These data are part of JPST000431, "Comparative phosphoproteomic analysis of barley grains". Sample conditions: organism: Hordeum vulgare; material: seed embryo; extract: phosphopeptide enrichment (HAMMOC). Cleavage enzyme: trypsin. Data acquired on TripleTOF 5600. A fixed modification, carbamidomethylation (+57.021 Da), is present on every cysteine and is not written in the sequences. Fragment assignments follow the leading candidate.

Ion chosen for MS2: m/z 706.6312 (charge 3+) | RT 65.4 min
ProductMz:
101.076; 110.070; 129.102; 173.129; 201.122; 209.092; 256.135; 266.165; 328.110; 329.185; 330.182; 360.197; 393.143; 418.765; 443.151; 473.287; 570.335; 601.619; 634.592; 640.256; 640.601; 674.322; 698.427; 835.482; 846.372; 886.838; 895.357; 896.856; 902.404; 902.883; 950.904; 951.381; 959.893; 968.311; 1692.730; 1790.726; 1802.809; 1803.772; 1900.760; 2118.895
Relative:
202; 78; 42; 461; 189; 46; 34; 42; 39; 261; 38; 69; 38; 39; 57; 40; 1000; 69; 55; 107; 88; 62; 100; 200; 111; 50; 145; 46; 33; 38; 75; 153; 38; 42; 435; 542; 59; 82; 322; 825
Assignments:
- y3 +GQR, 360.20
- y4 +L, 473.29
- y5 +P, 570.34
- y6 +K, 698.43
- y7 +H, 835.48
- y15 2+, 895.36
- b2 +TV, 201.12
- b3 +Q, 329.19
- y15-H3PO4 2+, 846.37
- y15-NH3 2+, 886.84
- y16-NH3, 1900.76
- a2, 173.13
- imm. H, 110.07
Proposed sequence: TVQPDDDS(ph)DDDHKPLGQR (strong, 90%)
PTMs: phosphorylation on S8; Monoisotopic mass: 2116.8699 Da; Share of listed intensity explained: 48%; Order not fixed by the main ion series: T1-V2, P4-D11, G16-R18